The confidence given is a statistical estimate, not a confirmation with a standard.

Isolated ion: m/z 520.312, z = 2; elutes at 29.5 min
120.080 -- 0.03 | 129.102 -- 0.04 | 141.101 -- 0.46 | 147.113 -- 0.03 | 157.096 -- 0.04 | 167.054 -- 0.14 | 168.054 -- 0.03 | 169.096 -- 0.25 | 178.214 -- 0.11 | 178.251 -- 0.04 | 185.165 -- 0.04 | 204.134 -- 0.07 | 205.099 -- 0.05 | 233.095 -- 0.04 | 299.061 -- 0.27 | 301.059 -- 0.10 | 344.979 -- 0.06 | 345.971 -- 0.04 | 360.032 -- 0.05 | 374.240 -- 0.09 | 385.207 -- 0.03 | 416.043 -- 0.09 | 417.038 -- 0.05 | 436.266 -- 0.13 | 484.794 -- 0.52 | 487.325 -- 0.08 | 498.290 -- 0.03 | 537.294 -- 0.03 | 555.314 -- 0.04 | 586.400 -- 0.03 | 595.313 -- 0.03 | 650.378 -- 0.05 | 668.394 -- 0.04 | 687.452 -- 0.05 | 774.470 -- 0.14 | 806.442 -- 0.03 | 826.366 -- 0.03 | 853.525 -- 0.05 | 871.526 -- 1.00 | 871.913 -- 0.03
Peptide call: APPSTVLGLGK (firm, 99%)
Molecular formula: C47H82N12O14
Calculated monoisotopic mass: 1038.6073 Da
Matched intensity: 67%
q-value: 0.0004
Neutral mass: 1038.609 Da
Residues whose order the peaks leave open: S4-T5, G8-L9
Fragment assignments:
129.102  y(1)-H2O
141.101  a(2)
147.113  y(1)
169.096  b(2)
204.134  y(2)
374.240  y(4)
385.207  PSTV internal
436.266  y(9)^2+
484.794  y(10)^2+
487.325  y(5)
498.290  PSTVL internal
555.314  PSTVLG internal
586.400  y(6)
774.470  y(8)
853.525  y(9)-H2O
871.526  y(9)

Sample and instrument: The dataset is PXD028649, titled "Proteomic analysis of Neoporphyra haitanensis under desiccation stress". The sample comes from Pyropia haitanensis. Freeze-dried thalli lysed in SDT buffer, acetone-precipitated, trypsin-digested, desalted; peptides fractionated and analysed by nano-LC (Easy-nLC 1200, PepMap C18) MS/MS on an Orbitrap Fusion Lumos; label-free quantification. The sample: material: thalli; treatment: desiccation to 5% relative water content. Enzymatic digestion was performed using trypsin. The measurements used Orbitrap Fusion Lumos as the mass spectrometer and HCD for fragmentation.